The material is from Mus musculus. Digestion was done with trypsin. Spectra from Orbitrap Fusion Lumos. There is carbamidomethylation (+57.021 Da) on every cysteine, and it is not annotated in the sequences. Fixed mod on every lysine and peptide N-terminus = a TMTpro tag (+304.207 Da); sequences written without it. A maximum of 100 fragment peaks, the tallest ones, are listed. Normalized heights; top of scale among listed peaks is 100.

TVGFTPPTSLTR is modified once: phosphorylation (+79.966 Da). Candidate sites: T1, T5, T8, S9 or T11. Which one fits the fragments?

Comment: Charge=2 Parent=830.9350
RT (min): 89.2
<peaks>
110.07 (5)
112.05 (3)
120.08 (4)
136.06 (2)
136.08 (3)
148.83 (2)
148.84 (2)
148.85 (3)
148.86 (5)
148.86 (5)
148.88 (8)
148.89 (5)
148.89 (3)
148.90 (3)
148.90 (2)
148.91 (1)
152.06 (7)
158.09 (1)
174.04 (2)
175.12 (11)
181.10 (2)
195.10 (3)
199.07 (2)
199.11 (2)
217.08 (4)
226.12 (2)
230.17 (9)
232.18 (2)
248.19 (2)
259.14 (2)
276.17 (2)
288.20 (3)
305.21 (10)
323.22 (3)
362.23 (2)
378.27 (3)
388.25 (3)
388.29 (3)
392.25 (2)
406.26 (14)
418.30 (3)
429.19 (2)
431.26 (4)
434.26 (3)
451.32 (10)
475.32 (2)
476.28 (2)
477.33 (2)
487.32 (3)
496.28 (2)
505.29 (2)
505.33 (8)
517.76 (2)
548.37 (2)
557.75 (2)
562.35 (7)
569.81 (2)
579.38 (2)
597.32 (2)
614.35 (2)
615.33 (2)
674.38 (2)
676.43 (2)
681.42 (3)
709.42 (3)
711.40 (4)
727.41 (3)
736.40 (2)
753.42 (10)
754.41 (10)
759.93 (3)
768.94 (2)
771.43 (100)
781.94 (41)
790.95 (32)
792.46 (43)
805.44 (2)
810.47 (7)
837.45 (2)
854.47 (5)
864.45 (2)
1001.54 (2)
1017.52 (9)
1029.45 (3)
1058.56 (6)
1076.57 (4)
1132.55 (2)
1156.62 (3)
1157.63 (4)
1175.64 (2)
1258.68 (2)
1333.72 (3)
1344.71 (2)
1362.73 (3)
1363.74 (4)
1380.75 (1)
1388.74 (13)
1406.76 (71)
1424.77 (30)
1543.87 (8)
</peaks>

What is seen for y6+ at 674.38 and y7+ at 771.43 fits T5 and does not fit T8. The site that agrees with b1+ at 406.26, b2+ at 505.33 and b3+ at 562.35 is T5 and not T1. Supporting ion data: y4+ at 476.28, y6+ at 674.38 and y7+ at 771.43. Fit: T5, not S9. Site = T5; peptide = TVGFT[Phospho]PPTSLTR.

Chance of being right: 99%
Assignments:
imm F 120.08
y1-NH3+ 158.09
y1+ 175.12
int(PT-H2O) 181.10
int(PT) 199.11
y2-NH3+ 259.14
y2+ 276.17
cleaved tag 305.21
a1+ 378.27
b1+ 406.26
y4+ 476.28
a2+ 477.33
b2-H2O+ 487.32
int(PPTSL) 496.28
b2+ 505.33
b3+ 562.35
int(PPTSLT) 597.32
y6+ 674.38
a4+ 681.42
b4+ 709.42
y7-H2O+ 753.42
y7-NH3+ 754.41
y7+ 771.43
parent-H3PO4++ 781.94
b5-H3PO4+ 792.46
y8-H3PO4+ 854.47
y9-H3PO4+ 1001.54
y10-H3PO4+ 1058.56
y11-H3PO4+ 1157.63